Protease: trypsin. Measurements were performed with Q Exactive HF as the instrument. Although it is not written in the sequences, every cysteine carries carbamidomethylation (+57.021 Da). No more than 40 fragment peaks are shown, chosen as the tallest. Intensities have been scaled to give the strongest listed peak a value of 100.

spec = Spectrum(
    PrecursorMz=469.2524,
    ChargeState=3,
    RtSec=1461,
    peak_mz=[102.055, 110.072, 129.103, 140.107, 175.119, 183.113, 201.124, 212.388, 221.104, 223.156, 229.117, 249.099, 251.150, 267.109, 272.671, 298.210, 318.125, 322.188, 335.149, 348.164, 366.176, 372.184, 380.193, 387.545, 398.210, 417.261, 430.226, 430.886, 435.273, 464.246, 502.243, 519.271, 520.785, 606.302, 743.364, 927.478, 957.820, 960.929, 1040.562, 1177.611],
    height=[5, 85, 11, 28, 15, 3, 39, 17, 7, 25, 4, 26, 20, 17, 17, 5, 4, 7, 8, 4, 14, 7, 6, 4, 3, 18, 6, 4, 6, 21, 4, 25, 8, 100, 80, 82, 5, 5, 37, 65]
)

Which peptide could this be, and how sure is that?
- VEHIK[Propionyl]HSK[Propionyl]CR: fairly high, 90%

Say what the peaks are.
imm. E 102.055
imm. H 110.072
y1+ 175.119
a2+ 201.124
int HI-CO 223.156
b2+ 229.117
int EH-H2O 249.099
int HI 251.150
int EH 267.109
int IK[Propionyl] 298.210
y2-NH3+ 318.125
int K[Propionyl]H 322.188
y2+ 335.149
b3-H2O+ 348.164
b3+ 366.176
y5++ 372.184
int EHI 380.193
int HIK[Propionyl] 435.273
y6++ 464.246
y3-NH3+ 502.243
y3+ 519.271
y7++ 520.785
y4+ 606.302
y5+ 743.364
y6+ 927.478
y7+ 1040.562
y8+ 1177.611